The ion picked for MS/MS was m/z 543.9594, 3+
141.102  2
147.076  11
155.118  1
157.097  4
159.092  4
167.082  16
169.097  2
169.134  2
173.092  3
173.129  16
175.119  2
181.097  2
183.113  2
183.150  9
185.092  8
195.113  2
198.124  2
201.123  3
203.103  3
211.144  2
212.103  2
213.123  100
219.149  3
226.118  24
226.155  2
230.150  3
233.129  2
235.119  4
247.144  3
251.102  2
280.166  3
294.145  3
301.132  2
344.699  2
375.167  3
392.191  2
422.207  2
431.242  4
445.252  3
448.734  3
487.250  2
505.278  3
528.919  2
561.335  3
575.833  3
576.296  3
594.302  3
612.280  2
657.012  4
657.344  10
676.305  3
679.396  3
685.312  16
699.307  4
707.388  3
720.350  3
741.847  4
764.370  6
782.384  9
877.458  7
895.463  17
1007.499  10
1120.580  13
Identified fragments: y2 at 213.123, b2 at 211.144, b4 at 445.252, b6 at 707.388, b8 at 895.463, b10 at 1120.580, y2-H2O at 195.113, b8-H2O at 877.458, a2 at 183.150, a6 at 679.396, PPHV internal at 431.242, PPHVY internal at 594.302
Possible sequences:
  LPPHVYSTPQPSLPP | 90%
PTMs: none
Molecular formula: C77H116N18O21
Precursor mass error: +0.1 ppm
Bond coverage: 6 of 14
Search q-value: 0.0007
Protein's organism: Mus musculus
Observed mass: 1628.856 Da
Stretches of unproven order: L1-P2, P3-H4, V5-Y6, S7-T8, P9-Q10, P11-L13

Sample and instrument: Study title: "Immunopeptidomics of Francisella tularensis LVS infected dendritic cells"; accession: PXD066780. The analysis was done without digesting the sample with a protease. Acquisition was done on Q Exactive.